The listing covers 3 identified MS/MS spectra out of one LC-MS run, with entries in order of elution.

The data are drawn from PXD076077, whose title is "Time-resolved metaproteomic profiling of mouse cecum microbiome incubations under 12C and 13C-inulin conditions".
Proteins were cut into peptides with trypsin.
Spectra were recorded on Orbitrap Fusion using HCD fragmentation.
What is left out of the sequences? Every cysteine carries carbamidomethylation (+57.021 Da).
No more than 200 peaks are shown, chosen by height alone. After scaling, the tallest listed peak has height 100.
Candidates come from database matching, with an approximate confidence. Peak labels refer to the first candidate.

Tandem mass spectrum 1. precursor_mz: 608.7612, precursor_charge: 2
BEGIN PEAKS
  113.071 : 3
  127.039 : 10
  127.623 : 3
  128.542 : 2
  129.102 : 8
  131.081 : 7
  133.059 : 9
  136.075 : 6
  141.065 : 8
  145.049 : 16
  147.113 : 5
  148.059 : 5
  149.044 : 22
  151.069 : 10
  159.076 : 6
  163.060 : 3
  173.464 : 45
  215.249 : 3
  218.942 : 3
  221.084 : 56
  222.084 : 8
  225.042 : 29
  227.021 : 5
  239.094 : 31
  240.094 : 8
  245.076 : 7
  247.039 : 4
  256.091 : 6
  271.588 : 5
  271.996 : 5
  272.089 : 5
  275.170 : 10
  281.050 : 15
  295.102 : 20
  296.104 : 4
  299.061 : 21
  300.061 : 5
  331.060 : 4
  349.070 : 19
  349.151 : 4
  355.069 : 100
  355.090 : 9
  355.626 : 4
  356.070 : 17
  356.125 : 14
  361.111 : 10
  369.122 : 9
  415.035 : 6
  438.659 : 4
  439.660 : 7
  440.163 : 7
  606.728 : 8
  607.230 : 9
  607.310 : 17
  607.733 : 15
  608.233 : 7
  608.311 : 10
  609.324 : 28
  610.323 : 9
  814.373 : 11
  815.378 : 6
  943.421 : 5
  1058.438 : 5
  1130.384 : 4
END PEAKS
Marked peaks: 147.113 is y_1, 275.170 is y_3, 814.373 is y_7, 943.421 is y_8, 1058.438 is y_9, 159.076 is b_2, 129.102 is y_1-H2O, 141.065 is b_2-H2O, 256.091 is b_3-H2O, 131.081 is a_2, 136.075 is imm Y, 815.378 is y_7 13C
Leading candidate: GTDETM(+15.99)QYGAK (probable)
Precursor mass error: +0.1 ppm
Bonds covered: 5 of 10
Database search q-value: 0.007
Order not shown by the fragments: G1-T2, T5-Y8, G9-A10

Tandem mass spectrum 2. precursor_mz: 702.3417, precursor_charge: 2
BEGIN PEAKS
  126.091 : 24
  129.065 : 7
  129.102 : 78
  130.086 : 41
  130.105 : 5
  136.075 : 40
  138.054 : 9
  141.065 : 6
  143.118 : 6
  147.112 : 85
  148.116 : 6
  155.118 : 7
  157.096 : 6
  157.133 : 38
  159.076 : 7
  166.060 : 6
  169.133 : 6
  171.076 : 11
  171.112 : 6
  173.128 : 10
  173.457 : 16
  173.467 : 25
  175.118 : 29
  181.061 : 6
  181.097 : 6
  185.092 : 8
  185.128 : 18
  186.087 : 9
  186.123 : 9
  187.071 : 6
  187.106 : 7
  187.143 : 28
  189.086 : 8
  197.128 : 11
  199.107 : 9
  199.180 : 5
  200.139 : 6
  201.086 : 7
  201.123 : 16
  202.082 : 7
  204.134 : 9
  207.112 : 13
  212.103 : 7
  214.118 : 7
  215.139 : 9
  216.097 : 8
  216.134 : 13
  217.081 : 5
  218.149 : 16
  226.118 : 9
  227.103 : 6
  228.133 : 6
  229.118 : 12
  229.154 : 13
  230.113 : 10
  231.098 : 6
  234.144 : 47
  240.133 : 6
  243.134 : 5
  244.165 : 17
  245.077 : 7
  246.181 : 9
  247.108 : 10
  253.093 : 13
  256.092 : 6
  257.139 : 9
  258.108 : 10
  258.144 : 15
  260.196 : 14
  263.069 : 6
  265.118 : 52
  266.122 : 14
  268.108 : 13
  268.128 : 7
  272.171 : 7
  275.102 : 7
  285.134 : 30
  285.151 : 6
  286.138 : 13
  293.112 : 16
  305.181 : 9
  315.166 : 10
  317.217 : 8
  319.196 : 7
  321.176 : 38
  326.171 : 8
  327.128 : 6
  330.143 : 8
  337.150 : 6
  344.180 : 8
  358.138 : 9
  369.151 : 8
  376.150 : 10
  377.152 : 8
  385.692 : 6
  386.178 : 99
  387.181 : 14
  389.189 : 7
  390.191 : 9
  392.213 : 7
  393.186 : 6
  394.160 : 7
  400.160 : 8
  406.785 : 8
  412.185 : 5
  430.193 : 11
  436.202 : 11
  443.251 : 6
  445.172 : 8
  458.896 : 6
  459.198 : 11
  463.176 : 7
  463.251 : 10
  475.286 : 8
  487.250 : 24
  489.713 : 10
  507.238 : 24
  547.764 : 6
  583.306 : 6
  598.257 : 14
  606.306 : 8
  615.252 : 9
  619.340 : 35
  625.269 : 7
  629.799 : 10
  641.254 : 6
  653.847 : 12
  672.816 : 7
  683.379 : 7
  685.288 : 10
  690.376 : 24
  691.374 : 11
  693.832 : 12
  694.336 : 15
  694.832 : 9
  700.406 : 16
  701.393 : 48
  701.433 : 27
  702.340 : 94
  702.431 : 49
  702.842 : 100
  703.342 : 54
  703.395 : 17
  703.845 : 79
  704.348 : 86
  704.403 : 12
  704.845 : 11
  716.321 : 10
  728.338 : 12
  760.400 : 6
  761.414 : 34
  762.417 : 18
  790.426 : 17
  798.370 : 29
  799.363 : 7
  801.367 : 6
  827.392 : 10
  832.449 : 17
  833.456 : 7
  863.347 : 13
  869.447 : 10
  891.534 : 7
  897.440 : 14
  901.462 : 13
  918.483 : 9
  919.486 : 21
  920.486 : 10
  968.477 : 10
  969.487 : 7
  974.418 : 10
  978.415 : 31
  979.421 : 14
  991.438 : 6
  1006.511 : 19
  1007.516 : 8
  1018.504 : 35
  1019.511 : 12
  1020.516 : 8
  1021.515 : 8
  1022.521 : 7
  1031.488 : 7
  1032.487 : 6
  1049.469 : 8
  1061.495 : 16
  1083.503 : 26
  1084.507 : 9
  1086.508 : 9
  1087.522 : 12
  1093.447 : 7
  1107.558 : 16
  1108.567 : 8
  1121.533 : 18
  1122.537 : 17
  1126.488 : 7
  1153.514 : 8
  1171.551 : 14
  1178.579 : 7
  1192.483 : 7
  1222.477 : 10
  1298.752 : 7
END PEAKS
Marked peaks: 147.112 is y_1, 234.144 is y_2, 321.176 is y_3, 436.202 is y_4, 507.238 is y_5, 606.306 is y_6, 1018.504 is y_10, 386.178 is b_4, 598.257 is b_6, 685.288 is b_7, 798.370 is b_8, 897.440 is b_9, 968.477 is b_10, 1083.503 is b_11, 129.102 is y_1-H2O, 130.086 is y_1-NH3, 216.134 is y_2-H2O, 369.151 is b_4-NH3, 1153.514 is b_12-NH3, 869.447 is a_9, 693.832 is p-NH3(2+), 702.340 is p(2+), 286.138 is int(VAD), 327.128 is int(GGDP), 583.306 is int(PDSLVA), 130.105 is y_1-H2O 13C, 148.116 is y_1 13C, 387.181 is b_4 13C, 694.336 is p-NH3(2+) 13C, 702.842 is p(2+) 13C, 703.342 is p(2+) 13C2, 703.845 is p(2+) 13C3, 969.487 is b_10 13C, 1019.511 is y_10 13C, 1020.516 is y_10 13C2, 1021.515 is y_10 13C3, 1084.507 is b_11 13C
Leading candidate: RGGDPDSLVADSSK (secure)
Precursor mass error: +0.0 ppm
Bonds covered: 9 of 13
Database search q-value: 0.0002
Order not shown by the fragments: R1-D4, P5-D6

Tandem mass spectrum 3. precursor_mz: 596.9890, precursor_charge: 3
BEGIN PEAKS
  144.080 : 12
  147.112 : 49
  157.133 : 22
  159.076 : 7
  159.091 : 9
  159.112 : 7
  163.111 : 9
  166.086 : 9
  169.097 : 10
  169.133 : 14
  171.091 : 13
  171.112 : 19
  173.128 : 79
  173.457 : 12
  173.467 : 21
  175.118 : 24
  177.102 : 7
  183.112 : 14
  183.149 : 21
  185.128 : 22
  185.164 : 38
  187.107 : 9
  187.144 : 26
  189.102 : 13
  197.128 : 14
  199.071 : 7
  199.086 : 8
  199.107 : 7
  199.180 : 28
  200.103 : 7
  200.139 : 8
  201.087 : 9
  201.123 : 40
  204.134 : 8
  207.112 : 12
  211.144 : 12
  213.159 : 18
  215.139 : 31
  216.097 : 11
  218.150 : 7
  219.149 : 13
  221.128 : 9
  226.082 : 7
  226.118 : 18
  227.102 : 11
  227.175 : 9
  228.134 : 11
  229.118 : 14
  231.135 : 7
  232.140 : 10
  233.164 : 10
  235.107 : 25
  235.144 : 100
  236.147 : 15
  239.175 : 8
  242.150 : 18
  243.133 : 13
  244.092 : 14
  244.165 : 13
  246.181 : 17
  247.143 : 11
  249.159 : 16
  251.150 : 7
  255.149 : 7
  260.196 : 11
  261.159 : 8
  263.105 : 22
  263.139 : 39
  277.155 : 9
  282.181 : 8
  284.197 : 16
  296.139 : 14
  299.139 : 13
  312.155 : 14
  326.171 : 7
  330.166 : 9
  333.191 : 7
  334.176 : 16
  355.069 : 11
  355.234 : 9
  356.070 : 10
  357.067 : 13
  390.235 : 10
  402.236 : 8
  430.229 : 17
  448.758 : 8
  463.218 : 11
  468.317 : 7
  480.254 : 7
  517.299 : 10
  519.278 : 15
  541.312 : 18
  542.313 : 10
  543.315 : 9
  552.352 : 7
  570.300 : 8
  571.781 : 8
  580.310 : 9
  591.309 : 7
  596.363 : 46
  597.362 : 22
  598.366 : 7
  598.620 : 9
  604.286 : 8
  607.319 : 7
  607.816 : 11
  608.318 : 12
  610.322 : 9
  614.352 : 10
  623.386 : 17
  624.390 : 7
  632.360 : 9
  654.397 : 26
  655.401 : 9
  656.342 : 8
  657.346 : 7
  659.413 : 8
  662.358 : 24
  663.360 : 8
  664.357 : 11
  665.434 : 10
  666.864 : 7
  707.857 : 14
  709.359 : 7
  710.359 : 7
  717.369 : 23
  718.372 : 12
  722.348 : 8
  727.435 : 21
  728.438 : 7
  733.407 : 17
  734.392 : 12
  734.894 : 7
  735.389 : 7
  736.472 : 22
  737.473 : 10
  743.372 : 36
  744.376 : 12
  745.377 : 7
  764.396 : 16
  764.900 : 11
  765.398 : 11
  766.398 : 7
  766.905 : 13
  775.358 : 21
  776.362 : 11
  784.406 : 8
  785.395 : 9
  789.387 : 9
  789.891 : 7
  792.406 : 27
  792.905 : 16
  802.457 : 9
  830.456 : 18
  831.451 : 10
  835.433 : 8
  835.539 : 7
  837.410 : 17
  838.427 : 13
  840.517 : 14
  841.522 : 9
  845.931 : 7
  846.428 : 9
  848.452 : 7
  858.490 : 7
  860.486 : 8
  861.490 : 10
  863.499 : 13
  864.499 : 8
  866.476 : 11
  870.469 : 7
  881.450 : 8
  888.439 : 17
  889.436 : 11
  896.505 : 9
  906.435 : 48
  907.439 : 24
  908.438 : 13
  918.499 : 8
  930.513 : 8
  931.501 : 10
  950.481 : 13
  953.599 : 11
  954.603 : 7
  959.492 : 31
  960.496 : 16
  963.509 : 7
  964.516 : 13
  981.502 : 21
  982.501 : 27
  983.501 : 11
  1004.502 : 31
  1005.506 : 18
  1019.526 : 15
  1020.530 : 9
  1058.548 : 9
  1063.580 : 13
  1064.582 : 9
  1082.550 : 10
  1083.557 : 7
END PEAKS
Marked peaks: 147.112 is y_1, 246.181 is y_2, 390.235 is y_4, 519.278 is y_5, 632.360 is y_6, 733.407 is y_7, 959.492 is y_9, 480.254 is y_9(2+), 171.112 is b_2, 334.176 is b_3, 570.300 is b_5, 717.369 is b_6, 830.456 is b_7, 187.107 is y_4-NH3(2+), 614.352 is y_6-H2O, 802.457 is a_7, 591.309 is p-NH3(3+), 718.372 is b_6 13C, 960.496 is y_9 13C
Leading candidate: IGYVHFLPETLEGSVK (probable)
Precursor mass error: -0.3 ppm
Bonds covered: 11 of 15
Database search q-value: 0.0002
Order not shown by the fragments: I1-G2, V4-H5, P8-E9, G13-S14